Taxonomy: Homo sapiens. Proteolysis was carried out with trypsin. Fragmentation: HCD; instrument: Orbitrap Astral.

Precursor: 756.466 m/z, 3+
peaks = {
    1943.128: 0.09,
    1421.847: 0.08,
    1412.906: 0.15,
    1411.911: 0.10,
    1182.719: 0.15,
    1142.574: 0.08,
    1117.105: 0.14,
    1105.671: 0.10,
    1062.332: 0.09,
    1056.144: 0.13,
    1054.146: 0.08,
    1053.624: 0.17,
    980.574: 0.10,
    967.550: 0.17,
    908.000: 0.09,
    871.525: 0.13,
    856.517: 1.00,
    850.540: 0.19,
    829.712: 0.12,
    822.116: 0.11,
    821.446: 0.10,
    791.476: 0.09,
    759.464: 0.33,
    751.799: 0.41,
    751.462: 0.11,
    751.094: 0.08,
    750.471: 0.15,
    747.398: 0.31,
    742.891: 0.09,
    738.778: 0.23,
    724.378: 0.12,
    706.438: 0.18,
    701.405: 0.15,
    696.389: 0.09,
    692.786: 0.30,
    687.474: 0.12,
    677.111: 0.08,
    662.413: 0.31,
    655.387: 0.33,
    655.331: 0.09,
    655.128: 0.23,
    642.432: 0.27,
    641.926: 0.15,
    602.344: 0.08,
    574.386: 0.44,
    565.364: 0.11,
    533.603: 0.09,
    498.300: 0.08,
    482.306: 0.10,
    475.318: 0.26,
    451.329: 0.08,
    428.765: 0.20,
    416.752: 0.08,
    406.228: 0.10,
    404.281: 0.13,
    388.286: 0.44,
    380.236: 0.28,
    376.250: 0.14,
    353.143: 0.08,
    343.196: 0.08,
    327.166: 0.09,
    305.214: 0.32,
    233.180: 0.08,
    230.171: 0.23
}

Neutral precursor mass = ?
2266.376 Da, i.e. (m/z − 1.00728) × 3.

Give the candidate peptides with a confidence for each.
  [TMTpro]-AVVIYK[TMTpro]EPPPNK[TMTpro] | confident, 99%

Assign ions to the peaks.
305.214 (intact tag) | 376.250 (b1) | 380.236 (y4++) | 428.765 (y5++) | 451.329 (y1) | 475.318 (b2) | 565.364 (y2) | 574.386 (b3) | 641.926 (b6++) | 662.413 (y3) | 687.474 (b4) | 706.438 (b7++) | 750.471 (parent-H2O+++) | 759.464 (y4) | 850.540 (b5) | 856.517 (y5) | 967.550 (y6-H2O)